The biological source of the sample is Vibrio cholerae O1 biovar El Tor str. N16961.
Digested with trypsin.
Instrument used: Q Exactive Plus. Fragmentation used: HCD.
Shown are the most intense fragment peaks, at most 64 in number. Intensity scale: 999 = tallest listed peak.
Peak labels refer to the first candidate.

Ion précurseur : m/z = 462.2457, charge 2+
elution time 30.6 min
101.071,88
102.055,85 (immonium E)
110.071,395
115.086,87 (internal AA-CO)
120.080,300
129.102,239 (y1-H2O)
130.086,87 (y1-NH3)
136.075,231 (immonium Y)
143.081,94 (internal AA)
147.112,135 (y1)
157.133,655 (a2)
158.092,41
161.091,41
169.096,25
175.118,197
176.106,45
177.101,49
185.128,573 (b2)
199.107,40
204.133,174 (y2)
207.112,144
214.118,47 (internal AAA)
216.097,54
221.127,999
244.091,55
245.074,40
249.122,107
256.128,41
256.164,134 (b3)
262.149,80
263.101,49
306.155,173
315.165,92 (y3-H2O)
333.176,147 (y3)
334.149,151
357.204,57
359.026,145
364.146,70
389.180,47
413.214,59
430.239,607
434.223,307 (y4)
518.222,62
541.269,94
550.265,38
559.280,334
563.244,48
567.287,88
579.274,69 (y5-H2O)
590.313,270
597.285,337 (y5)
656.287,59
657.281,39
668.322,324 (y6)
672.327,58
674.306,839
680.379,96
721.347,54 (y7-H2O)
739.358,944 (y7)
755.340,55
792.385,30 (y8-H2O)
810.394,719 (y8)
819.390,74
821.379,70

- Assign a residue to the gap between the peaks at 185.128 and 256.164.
  Delta = 71.036; match: alanine (A) (residue mass 71.037).

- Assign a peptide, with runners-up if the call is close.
  IAAAYTEGK
Reliability: 99%

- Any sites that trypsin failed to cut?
  It has none.

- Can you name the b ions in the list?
  b2 and b3.

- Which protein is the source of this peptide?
  Heme transport protein HutA (VC_A0576, Q9KM13), residues 576 to 584.

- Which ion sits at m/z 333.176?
  For m/z 333.176, the assignment is y3: the last 3 residues (EGK), charge 1+.